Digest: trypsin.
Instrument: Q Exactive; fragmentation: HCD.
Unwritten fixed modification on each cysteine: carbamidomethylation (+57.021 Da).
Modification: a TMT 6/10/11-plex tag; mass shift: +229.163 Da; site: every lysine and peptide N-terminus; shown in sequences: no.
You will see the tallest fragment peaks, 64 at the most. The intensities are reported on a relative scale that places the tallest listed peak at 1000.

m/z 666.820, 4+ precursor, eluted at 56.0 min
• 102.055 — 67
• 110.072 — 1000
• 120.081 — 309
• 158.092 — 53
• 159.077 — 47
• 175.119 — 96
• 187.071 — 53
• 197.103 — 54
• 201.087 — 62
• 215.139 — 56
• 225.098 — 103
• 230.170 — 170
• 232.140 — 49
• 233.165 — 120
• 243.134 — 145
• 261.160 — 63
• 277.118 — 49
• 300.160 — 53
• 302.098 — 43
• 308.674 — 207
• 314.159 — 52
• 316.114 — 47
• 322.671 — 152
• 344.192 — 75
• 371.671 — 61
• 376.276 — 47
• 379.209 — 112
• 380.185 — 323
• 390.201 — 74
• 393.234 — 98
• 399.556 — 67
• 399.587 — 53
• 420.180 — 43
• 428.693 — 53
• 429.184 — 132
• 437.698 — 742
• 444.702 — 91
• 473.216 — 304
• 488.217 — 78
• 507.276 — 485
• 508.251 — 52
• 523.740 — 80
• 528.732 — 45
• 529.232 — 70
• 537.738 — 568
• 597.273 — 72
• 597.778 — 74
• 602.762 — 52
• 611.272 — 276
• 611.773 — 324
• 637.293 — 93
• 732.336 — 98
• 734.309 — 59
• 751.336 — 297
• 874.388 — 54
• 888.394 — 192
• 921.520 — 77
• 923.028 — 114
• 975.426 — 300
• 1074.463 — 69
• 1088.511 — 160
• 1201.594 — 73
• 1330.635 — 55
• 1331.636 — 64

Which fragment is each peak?
imm(E): 102.055
imm(H): 110.072
imm(F): 120.081
y1-NH3: 158.092
internal DA-CO: 159.077
y1: 175.119
internal DA: 187.071
internal SH-CO: 197.103
internal AE: 201.087
internal LE-CO: 215.139
internal SH: 225.098
tag ion: 230.170
y2: 232.140
internal FL-CO: 233.165
internal LE: 243.134
internal FL: 261.160
internal EF: 277.118
internal DDA: 302.098
b3-NH3^2+: 314.159
internal DAE: 316.114
b3^2+: 322.671
b4-NH3^2+: 371.671
y3: 379.209
b4^2+: 380.185
internal EFL: 390.201
b1: 393.234
b5-H2O^2+: 428.693
b5-NH3^2+: 429.184
b5^2+: 437.698
y7^2+: 444.702
b6^2+: 473.216
y8^2+: 488.217
b2: 507.276
y4: 508.251
b7-H2O^2+: 528.732
b7^2+: 537.738
b8-NH3^2+: 602.762
b8^2+: 611.272
b8^2+ isotope: 611.773
y5: 637.293
b10^2+: 732.336
y6-NH3: 734.309
y6: 751.336
b5: 874.388
y7: 888.394
y8: 975.426
b7: 1074.463
y9: 1088.511
y10: 1201.594
y11: 1330.635
y11 isotope: 1331.636

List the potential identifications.
YNHDDAEFLELLSHNEEFGR
Conf.: 99%